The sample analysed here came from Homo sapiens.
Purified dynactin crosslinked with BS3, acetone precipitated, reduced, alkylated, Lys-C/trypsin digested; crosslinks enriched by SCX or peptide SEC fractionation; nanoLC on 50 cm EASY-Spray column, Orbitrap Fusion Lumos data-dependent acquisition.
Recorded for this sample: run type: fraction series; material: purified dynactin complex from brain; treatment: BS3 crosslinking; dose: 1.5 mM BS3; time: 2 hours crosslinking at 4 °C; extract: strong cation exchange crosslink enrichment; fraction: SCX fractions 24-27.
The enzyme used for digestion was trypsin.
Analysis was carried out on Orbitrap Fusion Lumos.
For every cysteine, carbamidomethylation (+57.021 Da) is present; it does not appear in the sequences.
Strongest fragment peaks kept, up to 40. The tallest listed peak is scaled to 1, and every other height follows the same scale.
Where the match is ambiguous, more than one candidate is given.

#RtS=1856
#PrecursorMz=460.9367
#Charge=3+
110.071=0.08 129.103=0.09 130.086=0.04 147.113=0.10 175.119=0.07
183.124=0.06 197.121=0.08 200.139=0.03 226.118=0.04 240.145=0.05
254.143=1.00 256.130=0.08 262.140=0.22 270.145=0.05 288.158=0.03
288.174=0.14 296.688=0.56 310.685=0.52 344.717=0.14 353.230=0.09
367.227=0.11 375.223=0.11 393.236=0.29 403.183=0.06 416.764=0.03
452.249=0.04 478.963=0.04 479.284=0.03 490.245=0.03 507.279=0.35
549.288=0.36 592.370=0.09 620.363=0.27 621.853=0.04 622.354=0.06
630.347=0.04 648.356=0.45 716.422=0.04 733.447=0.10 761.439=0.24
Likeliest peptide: RVHNLLVSSLDK
Confidence: firm
Not ruled out: none found
PTMs: none; Chemical formula: C60H105N19O18; Monoisotopic mass: 1379.7885 Da; Intensity explained: 76%; Species: Homo sapiens; Measured neutral mass: 1379.788 Da; Stretches of unproven order: R1-H3
Peak assignments: 110.071 is imm H | 129.103 is y1-H2O+ | 130.086 is y1-NH3+ | 147.113 is y1+ | 197.121 is b3++ | 254.143 is b4++ | 262.140 is y2+ | 270.145 is SSL-H2O internal | 288.158 is SSL internal | 310.685 is b5++ | 367.227 is b6++ | 375.223 is y3+ | 393.236 is b3+ | 403.183 is SSLD internal | 416.764 is b7++ | 479.284 is a4+ | 507.279 is b4+ | 549.288 is y5+ | 592.370 is a5+ | 620.363 is b5+ | 630.347 is y6-H2O+ | 648.356 is y6+ | 716.422 is b6-NH3+ | 733.447 is b6+ | 761.439 is y7+